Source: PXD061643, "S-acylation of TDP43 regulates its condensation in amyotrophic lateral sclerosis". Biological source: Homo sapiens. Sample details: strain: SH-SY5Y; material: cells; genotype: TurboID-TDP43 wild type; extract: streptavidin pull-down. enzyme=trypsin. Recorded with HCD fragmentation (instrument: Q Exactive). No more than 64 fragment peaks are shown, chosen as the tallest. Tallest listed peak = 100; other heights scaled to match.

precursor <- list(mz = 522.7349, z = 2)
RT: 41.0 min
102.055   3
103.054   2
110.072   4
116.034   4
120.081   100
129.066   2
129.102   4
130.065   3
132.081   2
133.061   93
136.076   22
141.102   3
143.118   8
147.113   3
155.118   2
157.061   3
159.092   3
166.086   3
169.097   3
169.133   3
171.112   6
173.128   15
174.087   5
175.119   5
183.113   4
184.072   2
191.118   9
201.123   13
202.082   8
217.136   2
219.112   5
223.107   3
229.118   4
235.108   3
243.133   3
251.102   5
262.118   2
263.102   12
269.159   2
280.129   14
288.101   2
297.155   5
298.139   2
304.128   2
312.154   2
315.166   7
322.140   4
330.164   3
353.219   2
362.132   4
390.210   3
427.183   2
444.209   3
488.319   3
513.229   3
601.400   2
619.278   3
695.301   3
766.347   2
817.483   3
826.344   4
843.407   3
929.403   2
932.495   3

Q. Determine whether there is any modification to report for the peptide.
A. No modification to report.

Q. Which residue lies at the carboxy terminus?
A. N, asparagine.

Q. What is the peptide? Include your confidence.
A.
1) NSLESYAFN: 99%

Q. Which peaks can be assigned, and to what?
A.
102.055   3 Imm-E
103.054   2 ?
110.072   4 ?
116.034   4 y1-NH3+
120.081   100 Imm-F
129.066   2 ?
129.102   4 ?
130.065   3 ?
132.081   2 ?
133.061   93 y1+
136.076   22 Imm-Y
141.102   3 ?
143.118   8 ?
147.113   3 ?
155.118   2 ?
157.061   3 ?
159.092   3 ?
166.086   3 ?
169.097   3 ?
169.133   3 ?
171.112   6 ?
173.128   15 int. SL-CO
174.087   5 a2+
175.119   5 ?
183.113   4 int. SL-H2O
184.072   2 b2-H2O+
191.118   9 int. AF-CO
201.123   13 int. SL
202.082   8 b2+
217.136   2 ?
219.112   5 int. AF
223.107   3 int. SY-CO
229.118   4 ?
235.108   3 int. YA
243.133   3 int. LE
251.102   5 int. SY
262.118   2 y2-H2O+
263.102   12 y2-NH3+
269.159   2 ?
280.129   14 y2+
288.101   2 ?
297.155   5 b3-H2O+
298.139   2 b3-NH3+
304.128   2 int. SYA-H2O
312.154   2 int. SLE-H2O
315.166   7 b3+
322.140   4 int. SYA
330.164   3 int. SLE
353.219   2 ?
362.132   4 ?
390.210   3 ?
427.183   2 b4-NH3+
444.209   3 b4+
488.319   3 ?
513.229   3 b5-H2O+
601.400   2 ?
619.278   3 ?
695.301   3 ?
766.347   2 ?
817.483   3 ?
826.344   4 ?
843.407   3 ?
929.403   2 ?
932.495   3 ?

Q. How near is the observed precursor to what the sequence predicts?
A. Calculation gives m/z 522.7353, hence an error of -0.7 ppm.

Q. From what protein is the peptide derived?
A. Heat shock cognate 71 kDa protein (HSPA8, P11142), residues 540 to 548.

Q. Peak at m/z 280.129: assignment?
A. The peak at m/z 280.129 is y2+: the last 2 residues (FN), charge 1+.

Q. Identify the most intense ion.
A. That peak, m/z 120.081, is Imm-F: the immonium ion of phenylalanine.